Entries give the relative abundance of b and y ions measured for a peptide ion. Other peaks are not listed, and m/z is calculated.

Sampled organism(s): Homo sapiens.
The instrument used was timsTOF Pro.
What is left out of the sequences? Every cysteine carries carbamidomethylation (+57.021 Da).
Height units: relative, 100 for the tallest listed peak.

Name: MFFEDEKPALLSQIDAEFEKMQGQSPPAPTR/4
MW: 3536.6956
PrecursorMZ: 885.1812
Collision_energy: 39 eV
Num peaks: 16
373.219 63 y3
426.185 63 b3
541.309 80 y5
638.362 87 y6
670.254 90 b5
725.394 71 y7
799.297 23 b6
887.433 86 y16++
910.474 93 y9
944.947 77 y17++
1001.489 79 y18++
1038.533 100 y10
1065.518 65 y19++
1208.566 61 b10
1257.636 35 y23++
1306.163 33 y24++

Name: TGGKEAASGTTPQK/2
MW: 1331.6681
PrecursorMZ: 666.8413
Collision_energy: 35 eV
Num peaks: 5
372.224 91 y3
544.273 100 b6
615.310 65 b7
718.373 35 y7
961.458 67 b11

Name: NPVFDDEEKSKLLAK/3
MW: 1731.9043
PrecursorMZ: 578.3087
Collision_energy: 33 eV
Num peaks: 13
212.103 100 b2
331.234 51 y3
458.240 53 b4
523.316 40 y9++
572.413 48 y5
580.830 74 y10++
638.343 68 y11++
659.445 38 y6
711.877 77 y12++
761.412 60 y13++
787.540 79 y7
809.938 62 y14++
916.583 50 y8

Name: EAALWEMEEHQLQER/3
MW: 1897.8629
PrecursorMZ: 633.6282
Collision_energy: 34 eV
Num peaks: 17
201.087 27 b2
272.124 42 b3
304.162 31 y2
432.220 20 y3
470.236 24 y7++
534.757 35 y8++
545.304 28 y4
600.277 50 y9++
664.799 100 y10++
673.363 43 y5
757.838 92 y11++
810.422 32 y6
814.380 38 y12++
849.899 14 y13++
939.464 24 y7
1068.507 25 y8
1199.547 7 y9

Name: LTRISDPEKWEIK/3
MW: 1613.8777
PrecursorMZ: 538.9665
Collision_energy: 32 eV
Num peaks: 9
465.258 94 y7++
522.772 99 y8++
613.830 50 b10++
622.830 100 y10++
678.351 5 b11++
686.383 29 b6
734.893 42 b12++
751.404 62 y12++
912.479 32 b8

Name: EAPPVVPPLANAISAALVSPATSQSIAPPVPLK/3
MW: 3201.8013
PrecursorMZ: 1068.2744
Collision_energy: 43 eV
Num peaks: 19
357.250 61 y3
553.371 52 y5
593.329 65 b6
650.424 100 y6
721.461 49 y7
746.922 64 y15++
796.456 5 y16++
834.545 70 y8
888.517 33 y18++
900.519 53 b9
967.552 24 y20++
1049.635 25 y10
1085.599 27 b11
1237.715 54 y12
1269.720 49 b13
1305.747 65 y27++
1355.281 5 y28++
1405.805 14 y14
1591.905 32 y16

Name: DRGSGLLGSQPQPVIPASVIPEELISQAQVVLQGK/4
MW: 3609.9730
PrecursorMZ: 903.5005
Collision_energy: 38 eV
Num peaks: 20
445.277 57 y4
534.775 79 b11++
544.345 37 y5
598.805 100 b12++
643.414 36 y6
696.865 67 b14++
699.378 39 b7
706.909 73 y13++
753.407 70 b15++
771.472 25 y7
801.934 59 b16++
819.957 80 y15++
842.509 57 y8
843.432 39 b9
880.968 50 b18++
930.502 33 b19++
971.490 90 b10
987.044 41 b20++
1053.594 45 y20++
1057.600 49 y10

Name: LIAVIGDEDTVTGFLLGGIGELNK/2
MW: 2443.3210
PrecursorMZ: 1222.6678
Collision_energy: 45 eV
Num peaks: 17
261.156 79 y2
374.240 100 y3
397.281 51 b4
503.282 86 y4
510.365 64 b5
560.304 54 y5
567.386 60 b6
673.388 32 y6
682.413 61 b7
787.431 61 y8
900.515 53 y9
926.483 45 b9
1013.599 56 y10
1027.531 44 b10
1126.599 34 b11
1227.647 38 b12
1318.737 41 y13

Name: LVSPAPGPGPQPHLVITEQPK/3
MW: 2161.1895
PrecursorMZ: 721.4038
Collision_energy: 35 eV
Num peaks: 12
397.245 40 b4
581.335 48 y10++
618.330 38 b13++
622.356 100 b7
715.398 18 y6
722.401 5 y13++
770.928 27 y14++
799.438 42 y15++
847.965 55 y16++
883.483 58 y17++
932.010 54 y18++
975.526 40 y19++

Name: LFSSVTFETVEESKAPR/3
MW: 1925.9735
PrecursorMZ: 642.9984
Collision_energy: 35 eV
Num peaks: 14
261.160 57 b2
343.209 52 y3
348.192 60 b3
558.336 28 y5
573.293 46 y10++
687.378 39 y6
697.352 100 y12++
746.886 59 y13++
782.408 33 b7
833.918 49 y15++
907.452 92 y16++
915.489 53 y8
1016.537 19 y9
1292.648 70 y11

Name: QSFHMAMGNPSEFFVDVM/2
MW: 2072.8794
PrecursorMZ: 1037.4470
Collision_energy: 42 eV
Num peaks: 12
364.154 52 y3
463.222 52 y4
500.225 44 b4
610.291 66 y5
757.359 70 y6
833.343 100 b7
890.365 42 b8
1004.408 73 b9
1070.486 44 y9
1101.460 48 b10
1317.535 56 b12
1464.604 51 b13

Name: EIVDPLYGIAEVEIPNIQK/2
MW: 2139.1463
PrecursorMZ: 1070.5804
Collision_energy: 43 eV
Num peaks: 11
457.229 48 b4
599.351 35 y5
667.366 53 b6
712.435 57 y6
830.429 26 b7
841.478 29 y7
887.451 29 b8
940.546 42 y8
1000.535 45 b9
1071.572 100 b10
1140.626 26 y10

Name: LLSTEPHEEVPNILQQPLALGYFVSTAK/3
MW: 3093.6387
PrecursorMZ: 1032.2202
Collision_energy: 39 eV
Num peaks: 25
319.198 44 y3
406.230 56 y4
544.298 59 b5
633.858 71 y12++
652.366 28 y6
673.833 50 b12++
697.888 37 y13++
730.375 64 b13++
761.917 70 y14++
786.917 85 b14++
815.430 39 y7
818.459 47 y15++
850.946 57 b15++
872.451 66 y8
914.976 100 b16++
985.535 18 y9
1030.083 34 y19++
1055.563 58 b19++
1056.572 36 y10
1112.105 60 b20++
1135.563 53 b10
1140.615 39 b21++
1266.709 32 y12
1394.768 55 y13
1522.826 6 y14

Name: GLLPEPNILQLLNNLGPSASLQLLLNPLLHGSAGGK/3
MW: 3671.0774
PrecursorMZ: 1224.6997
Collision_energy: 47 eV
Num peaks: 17
468.767 100 y10++
510.292 72 b5
695.414 59 y14++
721.388 56 b7
759.444 62 y15++
834.472 56 b8
947.556 45 b9
987.063 83 y20++
1015.573 41 y21++
1050.569 33 y11
1075.615 67 b10
1129.137 38 y23++
1186.158 68 y24++
1242.700 44 y25++
1363.272 21 y27++
1415.826 22 b13
1642.953 36 b15